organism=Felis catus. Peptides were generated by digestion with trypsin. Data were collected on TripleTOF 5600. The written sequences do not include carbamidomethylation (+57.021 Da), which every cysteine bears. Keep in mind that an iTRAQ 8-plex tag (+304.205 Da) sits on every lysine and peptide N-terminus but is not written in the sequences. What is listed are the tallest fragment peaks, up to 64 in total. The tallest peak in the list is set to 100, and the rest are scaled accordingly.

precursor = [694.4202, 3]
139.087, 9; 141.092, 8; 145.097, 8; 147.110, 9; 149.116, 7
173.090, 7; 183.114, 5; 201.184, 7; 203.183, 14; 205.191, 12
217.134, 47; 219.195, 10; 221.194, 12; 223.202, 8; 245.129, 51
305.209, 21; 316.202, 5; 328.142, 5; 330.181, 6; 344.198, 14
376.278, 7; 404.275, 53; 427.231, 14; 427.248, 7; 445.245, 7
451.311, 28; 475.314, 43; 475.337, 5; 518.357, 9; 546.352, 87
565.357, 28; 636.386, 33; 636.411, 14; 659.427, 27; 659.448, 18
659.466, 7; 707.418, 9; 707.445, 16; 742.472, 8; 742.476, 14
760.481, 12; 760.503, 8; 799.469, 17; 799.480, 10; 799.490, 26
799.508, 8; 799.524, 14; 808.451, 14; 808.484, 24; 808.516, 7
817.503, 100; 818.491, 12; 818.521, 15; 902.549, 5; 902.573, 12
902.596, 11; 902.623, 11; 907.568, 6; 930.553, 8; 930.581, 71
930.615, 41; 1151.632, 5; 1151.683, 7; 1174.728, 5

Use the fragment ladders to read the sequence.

Since the precursor at m/z 694.4202 has charge 3+, its neutral mass is 2080.239 Da.

y series from the C-terminal end, starting value H2O + H+ (19.018):
y1 451.311: +432.293 = K(+304.21)
y2 565.357: +114.046 = N
y3 636.386: +71.029 = A
y5 808.484: +172.098 = a gap, perhaps A + T
y6 907.568: +99.084 = V
y8 1151.683: +244.115 = a gap, perhaps F + P, or L/I + M
Step from the last y ion to MH+: 929.56 = a stretch that the mass alone does not identify

The b series is read from the N-terminus and starts from a proton (1.007):
b1 404.275: +403.268 = V with the terminal +304.21
b2 475.314: +71.039 = A
b3 546.352: +71.038 = A
b4 659.448: +113.096 = L/I
b5 760.481: +101.033 = T
b6 817.503: +57.022 = G
b7 930.581: +113.078 = L/I

Together the steps give VAALTGL{244.115}V{172.098}ANK, with each open stretch written as its mass. Read L as L or I.

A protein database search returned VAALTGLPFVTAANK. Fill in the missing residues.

PF accounts for the 244.115 gap (calc. 244.121).
TA accounts for the 172.098 gap (calc. 172.085).
Calculated mass 2080.251 Da; observed 2080.239 Da.

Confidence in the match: 99%
Annotated peaks: b6 = 817.50 | b3 = 546.35 | b7 = 930.58 | b1 = 404.28 | PF internal = 245.13 | PF-CO internal = 217.13 | b2 = 475.31 | y3 = 636.39 | y2 = 565.36 | y1 = 451.31 | b6-H2O = 799.49 | y5 = 808.48 | cleaved tag = 305.21 | b4 = 659.45 | y4 = 707.45 | b5-H2O = 742.48 | b5 = 760.48 | a7 = 902.60 | a3 = 518.36 | TA-CO internal = 145.10 | TA internal = 173.09 | PFVT internal = 445.25 | y8 = 1151.68 | a1 = 376.28 | y6 = 907.57 | b9 = 1174.73